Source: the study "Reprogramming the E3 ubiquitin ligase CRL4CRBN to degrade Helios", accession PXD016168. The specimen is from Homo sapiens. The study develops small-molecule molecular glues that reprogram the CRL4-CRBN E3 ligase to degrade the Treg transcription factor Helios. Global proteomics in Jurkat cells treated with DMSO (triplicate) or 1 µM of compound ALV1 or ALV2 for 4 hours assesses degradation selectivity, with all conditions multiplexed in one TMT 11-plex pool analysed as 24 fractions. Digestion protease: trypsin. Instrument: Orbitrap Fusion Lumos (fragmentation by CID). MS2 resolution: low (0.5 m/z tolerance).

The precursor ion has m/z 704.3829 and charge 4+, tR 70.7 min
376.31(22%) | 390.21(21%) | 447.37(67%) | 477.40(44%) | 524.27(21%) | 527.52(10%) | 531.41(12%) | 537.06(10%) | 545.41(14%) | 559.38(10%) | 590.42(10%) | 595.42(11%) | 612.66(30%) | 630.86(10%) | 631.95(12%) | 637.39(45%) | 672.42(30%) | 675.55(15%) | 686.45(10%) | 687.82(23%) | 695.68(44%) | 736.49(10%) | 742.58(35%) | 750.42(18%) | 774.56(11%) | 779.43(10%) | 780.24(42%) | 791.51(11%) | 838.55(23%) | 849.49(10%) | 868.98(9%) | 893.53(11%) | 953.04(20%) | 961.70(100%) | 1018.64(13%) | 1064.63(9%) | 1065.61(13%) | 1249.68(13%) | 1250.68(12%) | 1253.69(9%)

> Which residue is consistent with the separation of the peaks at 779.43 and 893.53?
Taking the difference yields 114.10, in agreement with asparagine (N), residue mass 114.04.

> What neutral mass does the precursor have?
2813.502 Da, calculated as (m/z − 1.00728) × 4.

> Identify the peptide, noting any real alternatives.
[TMT6plex]-ITTPHNPAQGQPHLNGMSNITK[TMT6plex], confident

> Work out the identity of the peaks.
y1 (376.31), b5^2 (390.21), b6^2 (447.37), y2 (477.40), b3-H2O (527.52), b3 (545.41), y3 (590.42), b9^2 (595.42), b15^3 (612.66), b16^3 (631.95), y10^2 (672.42), b17^3 (675.55), y4-H2O (686.45), b11^2 (687.82), b12^2 (736.49), b19^3 (742.58), b5 (779.43), b20^3 (780.24), y5 (791.51), b6 (893.53), y16^2 (961.70), y17^2 (1018.64)

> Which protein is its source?
Poly(A) polymerase gamma (PAPOLG, Q9BWT3), residues 618 to 639.

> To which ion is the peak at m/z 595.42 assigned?
The peak at m/z 595.42 belongs to b9^2, i.e. the first 9 residues (ITTPHNPAQ), charge 2+.

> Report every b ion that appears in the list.
b3, b5, b6, b9, b11, b12, b15, b16, b17, b19 and b20.

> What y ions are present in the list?
y1, y2, y3, y5, y10, y16 and y17.